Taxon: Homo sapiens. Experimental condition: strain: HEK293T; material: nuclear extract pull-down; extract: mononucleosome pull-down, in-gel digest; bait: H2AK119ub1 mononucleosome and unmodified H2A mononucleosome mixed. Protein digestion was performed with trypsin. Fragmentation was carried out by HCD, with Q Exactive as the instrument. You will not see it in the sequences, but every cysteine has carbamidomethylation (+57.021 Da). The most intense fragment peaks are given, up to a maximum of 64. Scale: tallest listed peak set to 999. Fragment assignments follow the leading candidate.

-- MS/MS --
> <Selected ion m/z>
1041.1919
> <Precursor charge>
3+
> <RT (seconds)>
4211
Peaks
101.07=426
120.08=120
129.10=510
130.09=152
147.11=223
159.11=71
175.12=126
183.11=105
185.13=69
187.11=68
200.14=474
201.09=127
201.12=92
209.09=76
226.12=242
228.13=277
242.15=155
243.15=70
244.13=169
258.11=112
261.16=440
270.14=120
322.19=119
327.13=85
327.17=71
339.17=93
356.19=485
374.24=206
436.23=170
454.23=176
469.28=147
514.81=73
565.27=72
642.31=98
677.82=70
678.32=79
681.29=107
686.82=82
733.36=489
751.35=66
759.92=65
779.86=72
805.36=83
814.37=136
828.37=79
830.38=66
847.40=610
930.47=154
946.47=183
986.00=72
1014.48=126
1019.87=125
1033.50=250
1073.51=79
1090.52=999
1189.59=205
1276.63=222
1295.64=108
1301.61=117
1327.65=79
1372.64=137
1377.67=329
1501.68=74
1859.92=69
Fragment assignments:
y1-18	129.10
b3	356.19
a2	200.14
y2	261.16
imm Q	101.07
b2	228.13
y1	147.11
y3	374.24
y2-17	244.13
y16^2	930.47
y1-17	130.09
b4	469.28
imm F	120.08
b3-17	339.17
y9^2	514.81
y17-17^2	986.00
y2-18	243.15
y16	1859.92
y13^2	759.92
Top candidate: NLQLFM(ox)ENKQPEDDLFDRLNTGILNK 0.90
Molecular formula: C136H217N37O45S
Calculated mass: 3120.5550 Da
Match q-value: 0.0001
Precursor neutral mass: 3120.554 Da